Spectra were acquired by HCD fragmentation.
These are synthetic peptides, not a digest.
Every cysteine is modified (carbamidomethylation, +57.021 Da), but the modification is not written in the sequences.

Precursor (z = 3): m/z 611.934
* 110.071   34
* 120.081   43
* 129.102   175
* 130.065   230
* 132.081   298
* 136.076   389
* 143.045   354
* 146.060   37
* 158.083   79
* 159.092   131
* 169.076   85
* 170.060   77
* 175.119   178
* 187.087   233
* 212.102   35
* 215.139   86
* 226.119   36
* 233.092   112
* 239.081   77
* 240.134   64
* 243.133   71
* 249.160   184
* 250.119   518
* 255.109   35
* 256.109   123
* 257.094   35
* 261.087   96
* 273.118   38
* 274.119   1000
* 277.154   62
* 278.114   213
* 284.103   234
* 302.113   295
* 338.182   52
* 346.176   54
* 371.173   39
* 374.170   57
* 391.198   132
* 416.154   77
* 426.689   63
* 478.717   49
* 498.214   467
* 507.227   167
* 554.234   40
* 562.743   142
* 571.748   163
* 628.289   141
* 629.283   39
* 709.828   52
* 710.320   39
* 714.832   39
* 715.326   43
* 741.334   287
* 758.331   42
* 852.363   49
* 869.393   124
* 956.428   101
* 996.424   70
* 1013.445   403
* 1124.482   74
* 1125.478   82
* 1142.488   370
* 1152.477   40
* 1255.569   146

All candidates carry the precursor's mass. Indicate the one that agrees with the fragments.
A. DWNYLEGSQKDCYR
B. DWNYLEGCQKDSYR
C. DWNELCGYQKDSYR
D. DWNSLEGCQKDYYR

A
Matched fragment ions of the b and y series: 17 for A, 13 for B, 5 for C and 5 for D.

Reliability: confident
Ion assignments:
- immonium Y, 136.076
- immonium W, 159.092
- y1, 175.119
- LE-CO internal, 215.139
- LE internal, 243.133
- YL-CO internal, 249.160
- NY-CO internal, 250.119
- GSQ-H2O internal, 255.109
- GSQ internal, 273.118
- a2, 274.119
- YL internal, 277.154
- NY internal, 278.114
- b2-H2O, 284.103
- b2, 302.113
- y2, 338.182
- y5 2+, 371.173
- NYL internal, 391.198
- b3, 416.154
- y6-NH3 2+, 426.689
- y7 2+, 478.717
- y3, 498.214
- y8 2+, 507.227
- y9-H2O 2+, 562.743
- y9 2+, 571.748
- y10 2+, 628.289
- y11 2+, 709.828
- y5, 741.334
- y12-NH3 2+, 758.331
- y6-NH3, 852.363
- y6, 869.393
- y7, 956.428
- y8-NH3, 996.424
- y8, 1013.445
- y9-H2O, 1124.482
- y9-H2O isotope, 1125.478
- y9, 1142.488
- y10, 1255.569